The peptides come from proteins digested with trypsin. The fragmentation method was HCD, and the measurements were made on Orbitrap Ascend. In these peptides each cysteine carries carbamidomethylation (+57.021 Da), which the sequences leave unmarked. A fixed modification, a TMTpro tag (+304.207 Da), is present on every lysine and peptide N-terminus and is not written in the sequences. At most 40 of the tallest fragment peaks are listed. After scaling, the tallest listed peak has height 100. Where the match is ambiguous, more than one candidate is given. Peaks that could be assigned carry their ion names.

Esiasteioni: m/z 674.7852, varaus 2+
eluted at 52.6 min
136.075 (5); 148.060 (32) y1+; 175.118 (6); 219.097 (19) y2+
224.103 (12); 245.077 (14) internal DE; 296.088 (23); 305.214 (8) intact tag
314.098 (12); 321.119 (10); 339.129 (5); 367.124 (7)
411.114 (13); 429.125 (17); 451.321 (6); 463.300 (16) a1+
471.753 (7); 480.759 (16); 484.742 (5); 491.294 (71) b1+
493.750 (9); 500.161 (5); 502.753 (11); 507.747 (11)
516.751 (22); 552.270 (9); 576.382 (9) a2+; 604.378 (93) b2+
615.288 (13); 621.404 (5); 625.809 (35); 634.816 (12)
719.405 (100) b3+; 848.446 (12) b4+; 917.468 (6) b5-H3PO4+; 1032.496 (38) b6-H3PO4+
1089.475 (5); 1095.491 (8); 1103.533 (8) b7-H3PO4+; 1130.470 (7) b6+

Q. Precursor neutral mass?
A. A neutral mass of 1347.556 Da follows from (m/z − 1.00728) × 2.

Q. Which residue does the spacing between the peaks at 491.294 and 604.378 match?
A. Gap 113.084: leucine or isoleucine (L/I), residue mass 113.084.

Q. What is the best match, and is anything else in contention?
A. WLDES(+79.97)DAE
Posterior probability: 99%